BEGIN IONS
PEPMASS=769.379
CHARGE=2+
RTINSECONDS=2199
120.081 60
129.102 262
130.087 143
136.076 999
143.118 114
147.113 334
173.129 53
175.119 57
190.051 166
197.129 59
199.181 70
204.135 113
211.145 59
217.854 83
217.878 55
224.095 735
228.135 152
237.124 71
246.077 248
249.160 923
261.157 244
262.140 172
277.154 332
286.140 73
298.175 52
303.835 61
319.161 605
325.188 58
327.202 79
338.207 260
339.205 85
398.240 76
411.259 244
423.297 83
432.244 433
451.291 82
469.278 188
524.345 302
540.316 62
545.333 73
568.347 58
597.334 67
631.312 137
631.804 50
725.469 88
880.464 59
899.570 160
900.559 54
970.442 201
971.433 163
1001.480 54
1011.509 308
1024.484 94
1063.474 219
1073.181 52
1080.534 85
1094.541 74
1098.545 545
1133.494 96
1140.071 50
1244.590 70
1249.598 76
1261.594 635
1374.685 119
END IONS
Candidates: {"YLYSGQTLDTLGGK, carrying a sodium ion in place of a proton (+21.982 Da) at an undetermined site": 0.90}
Source protein: Transforming growth factor-beta-induced protein ig-h3 (Tgfbi, P82198)
Protein positions: 448-461
Measured neutral mass: 1536.743 Da
Peak annotations:
y1: 147.113
y2: 204.135
y3: 261.157
y10: 1011.509
y11: 1098.545
y12: 1261.594
y12²⁺: 631.312
y13: 1374.685
b2: 277.154
b9: 1063.474
y1-H2O: 129.102
y1-NH3: 130.087
y11-H2O: 1080.534
y12-NH3: 1244.590
a2: 249.160
int. LGG: 228.135
imm. Y: 136.076

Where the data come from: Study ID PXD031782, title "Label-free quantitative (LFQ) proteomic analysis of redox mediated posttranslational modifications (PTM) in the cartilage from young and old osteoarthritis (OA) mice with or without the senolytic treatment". Species sampled: Mus musculus. Experimental condition: strain: C57BL/6; material: knee joint cartilage; health: osteoarthritis (anterior cruciate ligament transection). Protein digestion was performed with trypsin. Measurements were performed with Q Exactive HF as the instrument.